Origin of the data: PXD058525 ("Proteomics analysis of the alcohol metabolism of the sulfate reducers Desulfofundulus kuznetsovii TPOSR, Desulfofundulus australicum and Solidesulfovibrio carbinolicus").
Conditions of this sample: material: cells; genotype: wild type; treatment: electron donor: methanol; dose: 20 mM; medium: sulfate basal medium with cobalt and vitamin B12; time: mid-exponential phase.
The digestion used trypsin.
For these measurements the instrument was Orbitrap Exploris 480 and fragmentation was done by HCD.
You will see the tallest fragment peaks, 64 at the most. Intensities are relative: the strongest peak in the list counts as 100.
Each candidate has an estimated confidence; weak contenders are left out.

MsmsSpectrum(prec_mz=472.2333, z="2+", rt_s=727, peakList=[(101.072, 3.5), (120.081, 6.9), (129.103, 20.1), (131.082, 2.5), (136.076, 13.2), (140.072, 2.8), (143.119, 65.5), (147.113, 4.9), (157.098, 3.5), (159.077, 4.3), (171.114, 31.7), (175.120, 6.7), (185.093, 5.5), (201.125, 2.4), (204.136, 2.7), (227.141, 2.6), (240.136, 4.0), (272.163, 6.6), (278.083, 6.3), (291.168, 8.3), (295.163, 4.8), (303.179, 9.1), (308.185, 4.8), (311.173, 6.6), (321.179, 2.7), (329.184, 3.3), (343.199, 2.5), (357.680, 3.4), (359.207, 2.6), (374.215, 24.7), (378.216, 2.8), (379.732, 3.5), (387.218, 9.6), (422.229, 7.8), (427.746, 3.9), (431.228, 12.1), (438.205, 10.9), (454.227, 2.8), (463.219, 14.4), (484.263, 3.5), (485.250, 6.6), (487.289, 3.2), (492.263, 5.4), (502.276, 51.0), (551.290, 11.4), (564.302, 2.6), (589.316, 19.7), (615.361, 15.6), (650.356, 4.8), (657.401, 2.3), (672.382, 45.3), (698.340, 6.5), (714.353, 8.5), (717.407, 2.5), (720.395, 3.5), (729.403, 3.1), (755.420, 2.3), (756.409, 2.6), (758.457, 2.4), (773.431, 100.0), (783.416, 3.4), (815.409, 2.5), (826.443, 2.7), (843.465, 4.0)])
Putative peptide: QTYLM(ox)SGK - strong, 90%
PTMs: oxidation on M5 | Elemental formula: C40H66N10O14S | Theoretical neutral mass: 942.4481 Da | Precursor mass error: +4.2 ppm | Share of listed intensity explained: 15% | Bonds covered: 7 of 7 | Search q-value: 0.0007 | Stretches of unproven order: none
Matched peaks: y1 = 147.113; y2 = 204.136; y3 = 291.168; y4 = 438.205; y5 = 551.290; y6 = 714.353; y6^2 = 357.680; y7 = 815.409; y1-H2O = 129.103; y5-CH4SO = 487.289; y6-CH4SO = 650.356; a1 = 101.072; immonium Y = 136.076
Apparently also in the isolation window: AVTGIQAGAR, 2+, precursor 472.27. Ions: b2 = 171.114; y1 = 175.120; b3 = 272.163; y3 = 303.179; b4 = 329.184; y4 = 374.215; y5 = 502.276; y6 = 615.361; y7 = 672.382; y8 = 773.431